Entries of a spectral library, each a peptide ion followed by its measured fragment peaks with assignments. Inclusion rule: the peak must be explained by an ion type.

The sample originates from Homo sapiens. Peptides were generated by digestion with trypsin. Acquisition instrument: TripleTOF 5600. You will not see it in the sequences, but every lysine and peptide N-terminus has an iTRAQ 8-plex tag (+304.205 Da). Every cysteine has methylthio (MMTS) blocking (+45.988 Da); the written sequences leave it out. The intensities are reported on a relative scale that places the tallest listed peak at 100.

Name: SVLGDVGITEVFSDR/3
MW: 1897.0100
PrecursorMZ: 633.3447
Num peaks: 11
175.116 30 y1
377.183 21 y3
392.251 20 b1
524.240 58 y4
604.397 35 b3
623.307 28 y5
776.438 100 b5
875.507 16 b6
932.544 62 b7
1023.520 33 y9
1045.628 7 b8
Match confidence: 99%

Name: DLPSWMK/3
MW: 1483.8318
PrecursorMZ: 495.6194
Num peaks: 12
104.053 6 imm(M)
159.092 82 imm(W)
305.210 14 cleaved tag
419.227 6 y4-H2O++
420.235 100 b1
451.312 63 y1
505.326 12 a2
533.317 45 b2
582.355 30 y2
699.386 12 b4-H2O
717.400 16 b4
768.427 4 y3
Match confidence: 95%